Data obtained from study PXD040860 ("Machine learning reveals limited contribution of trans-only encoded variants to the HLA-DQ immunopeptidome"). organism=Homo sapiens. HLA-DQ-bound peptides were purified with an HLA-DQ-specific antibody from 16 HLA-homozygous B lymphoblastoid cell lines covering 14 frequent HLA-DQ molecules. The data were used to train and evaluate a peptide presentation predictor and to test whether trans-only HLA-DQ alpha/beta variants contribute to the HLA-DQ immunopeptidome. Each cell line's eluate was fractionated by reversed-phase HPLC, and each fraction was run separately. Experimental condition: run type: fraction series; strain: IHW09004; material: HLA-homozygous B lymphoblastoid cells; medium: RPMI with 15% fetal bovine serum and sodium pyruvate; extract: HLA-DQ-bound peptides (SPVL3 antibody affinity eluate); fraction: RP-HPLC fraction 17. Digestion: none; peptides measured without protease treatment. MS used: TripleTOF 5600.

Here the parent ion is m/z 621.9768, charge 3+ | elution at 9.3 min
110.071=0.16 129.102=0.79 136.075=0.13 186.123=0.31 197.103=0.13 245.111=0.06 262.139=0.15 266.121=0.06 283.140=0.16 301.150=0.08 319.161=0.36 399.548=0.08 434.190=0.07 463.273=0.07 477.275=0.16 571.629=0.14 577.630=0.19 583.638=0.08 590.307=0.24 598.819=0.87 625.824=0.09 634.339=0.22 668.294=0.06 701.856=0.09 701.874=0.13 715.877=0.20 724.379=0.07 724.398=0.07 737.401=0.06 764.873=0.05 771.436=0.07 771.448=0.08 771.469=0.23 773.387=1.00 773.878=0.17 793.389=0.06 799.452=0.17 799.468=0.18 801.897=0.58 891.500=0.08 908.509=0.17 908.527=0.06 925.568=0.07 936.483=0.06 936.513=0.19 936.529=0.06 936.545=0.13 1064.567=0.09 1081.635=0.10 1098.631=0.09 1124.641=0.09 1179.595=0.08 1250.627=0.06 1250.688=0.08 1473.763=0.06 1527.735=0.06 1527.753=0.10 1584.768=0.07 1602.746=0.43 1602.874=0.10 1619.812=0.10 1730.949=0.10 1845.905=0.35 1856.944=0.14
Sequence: GRLLRGHDQYAYDGKD
Probability correct: 0.90
Mods: none; Formula: C80H122N26O26; Share of listed intensity explained: 49%; Bond coverage: 5 of 15; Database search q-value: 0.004; Organism: Homo sapiens; Order not fixed by the main ion series: G1-Y10, K15-D16
Peak identities:
110.071,immonium H
136.075,immonium Y
186.123,internal GK
197.103,b2-NH3
245.111,y2-NH3
262.139,y2
301.150,y3-H2O
319.161,y3
434.190,y4
590.307,b10-NH3++
598.819,b10++
625.824,b11-NH3++
634.339,b11++
668.294,y6
715.877,b12++
764.873,b13-NH3++
773.387,b13++
773.878,b13++ M+1
793.389,b14-NH3++
801.897,b14++
1179.595,b10-NH3
1250.627,b11-NH3
1527.753,b13-H2O
1584.768,b14-H2O